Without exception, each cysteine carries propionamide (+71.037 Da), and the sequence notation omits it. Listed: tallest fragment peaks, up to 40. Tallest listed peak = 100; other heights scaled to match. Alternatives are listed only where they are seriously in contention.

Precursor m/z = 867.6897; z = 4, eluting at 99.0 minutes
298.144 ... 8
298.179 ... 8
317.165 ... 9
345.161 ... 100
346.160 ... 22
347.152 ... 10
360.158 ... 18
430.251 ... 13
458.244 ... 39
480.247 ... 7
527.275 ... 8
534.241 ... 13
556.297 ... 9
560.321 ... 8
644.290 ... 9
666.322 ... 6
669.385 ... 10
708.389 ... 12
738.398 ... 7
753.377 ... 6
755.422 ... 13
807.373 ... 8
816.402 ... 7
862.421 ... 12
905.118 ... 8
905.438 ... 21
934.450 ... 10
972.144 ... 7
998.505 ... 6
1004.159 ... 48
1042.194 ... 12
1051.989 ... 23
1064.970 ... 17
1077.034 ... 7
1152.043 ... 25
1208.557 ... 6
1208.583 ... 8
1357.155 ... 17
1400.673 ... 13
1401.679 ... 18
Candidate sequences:
* CGLLPISPEALSLGEVAYHDYHGILVDEEEK: highly likely
Formula: C155H239N37O51S | Calculated mass: 3466.6966 Da | Explained intensity: 57% | Cleavages seen: 9 of 30 | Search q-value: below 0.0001 | Protein match: Alpha-adducin (ADD1, P35611) | Residues: 253-283 | Protein's organism: Homo sapiens
Fragment annotation: [(298.179, "internal PIS"), (317.165, "a3+"), (345.161, "b3+"), (430.251, "a4+"), (458.244, "b4+"), (534.241, "y4+"), (666.322, "y11++"), (755.422, "b7+"), (905.118, "y24+++"), (1004.159, "y27+++"), (1051.989, "y18++"), (1152.043, "y20++"), (1208.583, "y21++"), (1357.155, "y24++"), (1400.673, "y25++")]

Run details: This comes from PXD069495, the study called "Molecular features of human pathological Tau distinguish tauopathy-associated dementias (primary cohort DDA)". The sample derives from Homo sapiens. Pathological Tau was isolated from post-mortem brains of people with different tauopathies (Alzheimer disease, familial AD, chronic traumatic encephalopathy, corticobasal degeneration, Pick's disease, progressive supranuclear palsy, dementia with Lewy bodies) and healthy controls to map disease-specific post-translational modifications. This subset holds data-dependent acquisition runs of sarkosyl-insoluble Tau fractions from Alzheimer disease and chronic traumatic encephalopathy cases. Enzyme: trypsin. Run on timsTOF Pro.